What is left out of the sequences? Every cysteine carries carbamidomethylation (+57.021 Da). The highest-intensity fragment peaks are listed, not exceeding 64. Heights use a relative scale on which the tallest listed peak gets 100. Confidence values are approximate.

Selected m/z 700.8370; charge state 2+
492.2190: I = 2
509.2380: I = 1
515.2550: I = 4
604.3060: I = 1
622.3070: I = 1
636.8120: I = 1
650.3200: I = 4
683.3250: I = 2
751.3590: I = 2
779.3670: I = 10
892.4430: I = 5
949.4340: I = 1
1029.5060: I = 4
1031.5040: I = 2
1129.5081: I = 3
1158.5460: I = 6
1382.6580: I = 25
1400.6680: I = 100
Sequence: ELEHLENTYPR [99%]
Formula: C61H93N17O21; Mass error: -9.8 ppm; Bonds covered: 6 of 10; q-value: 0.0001; Protein's organism: Periconia digitata; Observed mass: 1399.659 Da
Peaks accounted for:
m/z 650.3200: y5
m/z 779.3670: y6
m/z 892.4430: y7
m/z 1029.5060: y8
m/z 515.2550: y8^2
m/z 1158.5460: y9
m/z 509.2380: b4
m/z 622.3070: b5
m/z 751.3590: b6
m/z 1129.5081: b9
m/z 604.3060: b5-H2O
m/z 1400.6680: precursor

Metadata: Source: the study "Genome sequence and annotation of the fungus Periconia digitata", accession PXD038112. The sample originates from Periconia digitata. Recorded for this sample: strain: Y3 (CNCM I-4278); material: mycelium. The peptides come from proteins digested with trypsin. The instrument was timsTOF Pro.